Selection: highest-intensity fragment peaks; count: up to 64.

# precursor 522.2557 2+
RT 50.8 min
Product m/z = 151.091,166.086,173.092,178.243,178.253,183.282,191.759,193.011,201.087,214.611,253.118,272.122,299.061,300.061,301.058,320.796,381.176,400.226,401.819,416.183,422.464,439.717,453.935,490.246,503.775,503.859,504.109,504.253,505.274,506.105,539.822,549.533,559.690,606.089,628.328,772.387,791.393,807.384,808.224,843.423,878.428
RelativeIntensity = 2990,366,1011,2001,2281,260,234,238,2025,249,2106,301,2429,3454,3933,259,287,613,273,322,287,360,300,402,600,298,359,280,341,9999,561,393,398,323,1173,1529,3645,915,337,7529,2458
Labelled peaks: 166.086 y1, 253.118 y2, 416.183 y3, 772.387 y6, 843.423 y7, 201.087 b2, 272.122 b3, 628.328 b6, 791.393 b7, 878.428 b8, 439.717 b8^2, 173.092 a2
Peptide matches:
1) AEADKIYSF: very high, 99%
PTMs: none; Molecular formula: C48H70N10O16; Theoretical neutral mass: 1042.4971 Da; Precursor error: -0.3 ppm; Explained intensity: 39%; Bonds covered: 5 of 8; Taxon: Homo sapiens; Observed mass: 1042.497 Da

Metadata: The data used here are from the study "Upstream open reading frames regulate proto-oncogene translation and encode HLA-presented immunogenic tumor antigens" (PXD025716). Organism(s): Homo sapiens. Recorded for this sample: material: CD34-enriched hematopoietic progenitor cells from mobilized blood; clinical group: benign (no hematological malignancy); extract: HLA class I peptides (W6/32 immunoaffinity); method: nano-LC-MS/MS, Orbitrap Fusion Lumos, CID, positive. No protease step here; the peptides were measured undigested. The fragmentation method was CID.